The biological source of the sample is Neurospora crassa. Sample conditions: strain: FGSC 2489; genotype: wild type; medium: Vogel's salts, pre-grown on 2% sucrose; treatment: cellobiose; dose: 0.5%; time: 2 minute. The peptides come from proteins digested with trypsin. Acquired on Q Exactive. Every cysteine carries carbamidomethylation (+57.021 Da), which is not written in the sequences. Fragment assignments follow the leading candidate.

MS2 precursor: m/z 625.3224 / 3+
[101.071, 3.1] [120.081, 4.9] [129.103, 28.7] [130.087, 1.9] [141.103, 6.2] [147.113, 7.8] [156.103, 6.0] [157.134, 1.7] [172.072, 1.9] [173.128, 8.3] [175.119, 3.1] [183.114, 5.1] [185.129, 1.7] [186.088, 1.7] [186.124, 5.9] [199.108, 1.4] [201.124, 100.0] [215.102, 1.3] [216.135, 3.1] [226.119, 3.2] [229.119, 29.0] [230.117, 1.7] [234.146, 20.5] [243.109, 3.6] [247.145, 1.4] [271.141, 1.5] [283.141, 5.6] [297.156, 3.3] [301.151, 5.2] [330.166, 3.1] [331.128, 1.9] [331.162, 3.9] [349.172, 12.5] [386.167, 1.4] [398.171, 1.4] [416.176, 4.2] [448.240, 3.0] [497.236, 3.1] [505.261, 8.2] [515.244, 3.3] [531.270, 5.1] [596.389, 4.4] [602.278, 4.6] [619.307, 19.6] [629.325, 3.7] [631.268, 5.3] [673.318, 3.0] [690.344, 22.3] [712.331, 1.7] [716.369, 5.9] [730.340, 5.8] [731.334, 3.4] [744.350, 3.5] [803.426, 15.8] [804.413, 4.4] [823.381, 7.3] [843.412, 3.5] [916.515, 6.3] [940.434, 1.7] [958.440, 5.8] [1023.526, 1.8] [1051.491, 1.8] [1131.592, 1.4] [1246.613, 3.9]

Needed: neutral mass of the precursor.
With 1.00728 as the proton mass, (m/z − 1.00728) × 3 = 1872.945 Da.

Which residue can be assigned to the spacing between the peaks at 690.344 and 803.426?
The interval measures 113.082 and matches leucine or isoleucine (L/I), residue mass 113.084.

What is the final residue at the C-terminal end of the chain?
K (lysine).

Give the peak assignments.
{"147.11": "y1 +K", "234.15": "y2 +S", "349.17": "y3 +D", "448.24": "y4 +V", "505.26": "y5 +G", "619.31": "y6 +N", "690.34": "y7 +A", "803.43": "y8 +L", "916.52": "y9 +I", "1131.59": "y11 +SQ", "1246.61": "y12 +D", "716.37": "y14²⁺ +GK", "229.12": "b2 +DI", "958.44": "b9", "129.10": "y1-H2O", "130.09": "y1-NH3", "216.14": "y2-H2O", "331.16": "y3-H2O", "602.28": "y6-NH3", "301.15": "y6-H2O²⁺", "673.32": "y7-NH3", "940.43": "b9-H2O", "201.12": "a2", "157.13": "LA-CO internal", "172.07": "NG internal", "185.13": "LA internal", "186.09": "AN internal", "186.12": "GK internal", "215.10": "VD internal", "243.11": "ANG internal", "271.14": "NGV internal", "386.17": "NGVD internal", "416.18": "DGKD internal", "101.07": "imm Q"}

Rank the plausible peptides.
DIVDGKDSQILANGVDSK
ID confidence: near certain, 99%

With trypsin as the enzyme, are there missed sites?
The sequence shows 1: after K6.

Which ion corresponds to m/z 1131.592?
Assignment for m/z 1131.592: y11, i.e. the last 11 residues (SQILANGVDSK), charge 1+.

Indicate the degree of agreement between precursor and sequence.
m/z calculated: 625.3216. Resulting error: +1.3 ppm.